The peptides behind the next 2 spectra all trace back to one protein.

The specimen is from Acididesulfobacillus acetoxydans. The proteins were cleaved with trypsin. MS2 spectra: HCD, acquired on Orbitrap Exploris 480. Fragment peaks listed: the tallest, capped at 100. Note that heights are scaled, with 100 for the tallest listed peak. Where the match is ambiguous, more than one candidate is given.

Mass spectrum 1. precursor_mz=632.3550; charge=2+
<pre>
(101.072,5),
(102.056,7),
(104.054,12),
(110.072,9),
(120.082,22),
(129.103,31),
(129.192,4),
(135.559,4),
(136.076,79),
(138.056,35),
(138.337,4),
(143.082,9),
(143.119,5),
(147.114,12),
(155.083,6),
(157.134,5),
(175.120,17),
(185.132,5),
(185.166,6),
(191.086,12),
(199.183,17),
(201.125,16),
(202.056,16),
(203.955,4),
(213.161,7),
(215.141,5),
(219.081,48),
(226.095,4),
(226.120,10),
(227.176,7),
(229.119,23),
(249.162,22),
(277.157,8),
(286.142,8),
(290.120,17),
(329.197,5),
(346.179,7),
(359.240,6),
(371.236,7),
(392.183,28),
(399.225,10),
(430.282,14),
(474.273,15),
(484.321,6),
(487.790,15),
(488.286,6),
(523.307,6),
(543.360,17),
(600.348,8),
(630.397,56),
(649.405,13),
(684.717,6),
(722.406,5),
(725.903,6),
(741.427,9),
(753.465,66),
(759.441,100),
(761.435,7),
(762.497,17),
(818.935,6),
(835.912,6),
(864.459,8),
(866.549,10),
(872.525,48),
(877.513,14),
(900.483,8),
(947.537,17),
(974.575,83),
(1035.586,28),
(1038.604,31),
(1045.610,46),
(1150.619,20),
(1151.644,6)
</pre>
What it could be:
* LDYLESLALAR (almost certain, 99%)
Peak labels: 175.120 y1; 359.240 y3; 430.282 y4; 543.360 y5; 630.397 y6; 759.441 y7; 872.525 y8; 1035.586 y9; 1150.619 y10; 229.119 b2; 392.183 b3; 741.427 y7-H2O; 201.125 a2; 102.056 E immonium; 136.076 Y immonium
Further peaks fit a co-eluting peptide: AM(ox)APDLTLFIR (2+, m/z 632.35): 219.081 b2; 290.120 b3; 649.405 y5; 877.513 y7; 974.575 y8; 1045.610 y9

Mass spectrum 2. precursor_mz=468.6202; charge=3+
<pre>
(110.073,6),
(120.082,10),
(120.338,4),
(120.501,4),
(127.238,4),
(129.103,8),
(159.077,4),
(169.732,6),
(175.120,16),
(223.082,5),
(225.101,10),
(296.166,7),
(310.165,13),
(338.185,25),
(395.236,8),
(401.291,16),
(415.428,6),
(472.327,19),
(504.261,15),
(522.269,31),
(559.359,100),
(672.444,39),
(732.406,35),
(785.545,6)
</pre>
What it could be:
* SHLPSPLISALLR (almost certain, 99%)
Peak labels: 175.120 y1; 401.291 y3; 472.327 y4; 559.359 y5; 672.444 y6; 225.101 b2; 338.185 b3; 522.269 b5; 310.165 b6^2; 732.406 b7; 504.261 b5-H2O; 159.077 internal SA; 110.073 H immonium

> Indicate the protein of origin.
2-hydroxyglutaryl-CoA dehydratase, D-component (DEACI_1855, A0A8S0WFN1).

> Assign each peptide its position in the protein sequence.
SHLPSPLISALLR (225-237), LDYLESLALAR (347-357).

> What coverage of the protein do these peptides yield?
6% of the protein: 24 of 416 residues.